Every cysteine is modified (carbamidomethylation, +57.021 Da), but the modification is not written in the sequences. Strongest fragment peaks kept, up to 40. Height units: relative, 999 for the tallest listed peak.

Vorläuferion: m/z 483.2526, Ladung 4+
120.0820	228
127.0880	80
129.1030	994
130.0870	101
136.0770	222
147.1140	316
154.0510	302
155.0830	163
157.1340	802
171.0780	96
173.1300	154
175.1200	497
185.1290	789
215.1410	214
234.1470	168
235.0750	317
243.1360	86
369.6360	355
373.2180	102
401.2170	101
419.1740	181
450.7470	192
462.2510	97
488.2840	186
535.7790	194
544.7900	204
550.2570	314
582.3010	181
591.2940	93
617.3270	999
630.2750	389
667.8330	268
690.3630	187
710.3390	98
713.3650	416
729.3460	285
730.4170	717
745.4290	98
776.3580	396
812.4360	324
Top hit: KAEGEDVIEDVKPTGQSK (fairly confident)
Mods: none
Theoretical neutral mass: 1928.9691 Da
Mass error: +6.3 ppm
Bond coverage: 7 of 17
Protein: Coatomer subunit delta (At5g05010, Q93Y22)
Location: 258-275
Organism: Arabidopsis thaliana
Measured neutral mass: 1928.981 Da
Termini: one end was not made by the enzyme
Residues the ladder does not order: K1-D6, E9-V11, P13-Q16
Peaks accounted for: y1-H2O 129.1030; y1-NH3 130.0870; y1 147.1140; y2 234.1470; y7²⁺ 373.2180; y11³⁺ 401.2170; y10-H2O²⁺ 535.7790; y10²⁺ 544.7900; y6 617.3270; b6 630.2750; b7 729.3460; y7 745.4290

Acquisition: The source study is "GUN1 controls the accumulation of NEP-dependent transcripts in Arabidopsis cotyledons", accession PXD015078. The sample derives from Arabidopsis thaliana. Sample details: strain: Col-0; genotype: wild type; material: seedlings (cotyledons); treatment: lincomycin; time: 6 days after sowing; extract: soluble protein fraction. Digestion of the proteins employed trypsin. The data come from Q Exactive.